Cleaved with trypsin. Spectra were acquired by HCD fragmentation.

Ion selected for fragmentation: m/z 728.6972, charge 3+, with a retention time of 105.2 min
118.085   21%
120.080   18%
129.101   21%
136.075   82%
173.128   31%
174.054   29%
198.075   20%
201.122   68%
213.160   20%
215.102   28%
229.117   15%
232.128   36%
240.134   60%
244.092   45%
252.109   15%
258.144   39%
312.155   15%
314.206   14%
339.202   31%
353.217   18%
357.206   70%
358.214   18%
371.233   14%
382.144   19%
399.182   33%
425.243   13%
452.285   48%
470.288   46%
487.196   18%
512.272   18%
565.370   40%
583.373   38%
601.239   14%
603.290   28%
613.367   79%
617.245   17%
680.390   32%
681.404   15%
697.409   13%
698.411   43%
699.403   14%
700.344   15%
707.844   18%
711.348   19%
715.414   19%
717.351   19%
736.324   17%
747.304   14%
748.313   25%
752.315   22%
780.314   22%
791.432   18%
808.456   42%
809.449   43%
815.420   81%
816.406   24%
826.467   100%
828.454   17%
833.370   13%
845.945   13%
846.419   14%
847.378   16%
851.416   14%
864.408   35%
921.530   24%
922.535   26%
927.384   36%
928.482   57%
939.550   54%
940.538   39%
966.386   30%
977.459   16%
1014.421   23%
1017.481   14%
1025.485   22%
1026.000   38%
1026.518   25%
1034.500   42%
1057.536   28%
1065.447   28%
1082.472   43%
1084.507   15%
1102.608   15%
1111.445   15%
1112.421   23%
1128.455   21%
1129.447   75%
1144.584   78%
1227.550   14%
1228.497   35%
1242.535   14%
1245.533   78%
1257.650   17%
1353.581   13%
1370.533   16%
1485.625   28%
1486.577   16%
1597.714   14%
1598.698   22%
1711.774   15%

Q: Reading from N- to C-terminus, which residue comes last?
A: V, that is, valine.

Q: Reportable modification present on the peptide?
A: Yes, it carries dioxidation on W10.

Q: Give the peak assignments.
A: 118.09 y1, 232.13 y2, 603.29 y5, 864.41 y7, 1082.47 y8, 1245.53 y9, 258.14 b2, 470.29 b4, 583.37 b5, 698.41 b6, 826.47 b7, 939.55 b8, 1102.61 b9, 215.10 y2-NH3, 847.38 y7-NH3, 1065.45 y8-NH3, 1228.50 y9-NH3, 240.13 b2-H2O, 339.20 b3-H2O, 452.29 b4-H2O, 565.37 b5-H2O, 680.39 b6-H2O, 808.46 b7-H2O, 809.45 b7-NH3, 921.53 b8-H2O, 922.54 b8-NH3, 851.42 b13-NH3++, 1025.49 b16-NH3++, 617.25 internal W[+31.9898]FNH, 120.08 immonium F, 136.08 immonium Y

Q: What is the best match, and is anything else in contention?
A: EKVLLDQIYW[+31.9898]FNHFSNV, probability 90%